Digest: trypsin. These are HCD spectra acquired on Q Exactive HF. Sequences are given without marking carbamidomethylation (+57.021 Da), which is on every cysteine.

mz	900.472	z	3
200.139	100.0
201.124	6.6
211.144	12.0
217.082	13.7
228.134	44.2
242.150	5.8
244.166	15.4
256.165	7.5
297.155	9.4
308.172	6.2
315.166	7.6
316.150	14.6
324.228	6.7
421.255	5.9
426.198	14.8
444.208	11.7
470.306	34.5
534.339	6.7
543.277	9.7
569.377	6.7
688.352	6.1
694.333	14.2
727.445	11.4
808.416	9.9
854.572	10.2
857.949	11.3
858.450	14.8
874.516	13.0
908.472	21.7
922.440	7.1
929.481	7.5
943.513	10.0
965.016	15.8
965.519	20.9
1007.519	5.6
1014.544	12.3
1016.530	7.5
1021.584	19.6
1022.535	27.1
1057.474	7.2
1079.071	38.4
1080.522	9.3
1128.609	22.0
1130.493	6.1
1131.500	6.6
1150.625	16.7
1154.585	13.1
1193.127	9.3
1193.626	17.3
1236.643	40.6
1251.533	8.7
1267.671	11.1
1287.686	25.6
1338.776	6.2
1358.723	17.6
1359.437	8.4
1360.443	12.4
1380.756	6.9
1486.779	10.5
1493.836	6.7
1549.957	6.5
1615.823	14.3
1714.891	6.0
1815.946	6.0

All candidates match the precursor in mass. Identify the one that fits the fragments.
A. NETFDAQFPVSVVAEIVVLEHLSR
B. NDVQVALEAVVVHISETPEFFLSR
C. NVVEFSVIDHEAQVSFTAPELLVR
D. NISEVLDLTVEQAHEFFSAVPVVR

Answer: D
Matched b and y fragment ions: 0 for A, 0 for B, 0 for C and 25 for D.

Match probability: 99%
Ions assigned: 200.139: a2; 201.124: internal IS; 217.082: internal SE; 228.134: b2; 297.155: b3-H2O; 315.166: b3; 316.150: internal SEV; 426.198: b4-H2O; 444.208: b4; 470.306: y4; 543.277: b5; 569.377: y5; 727.445: y7; 808.416: y14 2+; 857.949: y15 2+; 858.450: y15 2+ 13C; 874.516: y8; 908.472: y16 2+; 965.016: y17 2+; 965.519: y17 2+ 13C; 1021.584: y9; 1022.535: y18 2+; 1079.071: y19 2+; 1128.609: y20 2+; 1150.625: y10; 1193.127: y21 2+; 1193.626: y21 2+ 13C; 1236.643: y22 2+; 1287.686: y11; 1358.723: y12; 1486.779: y13; 1615.823: y14; 1714.891: y15; 1815.946: y16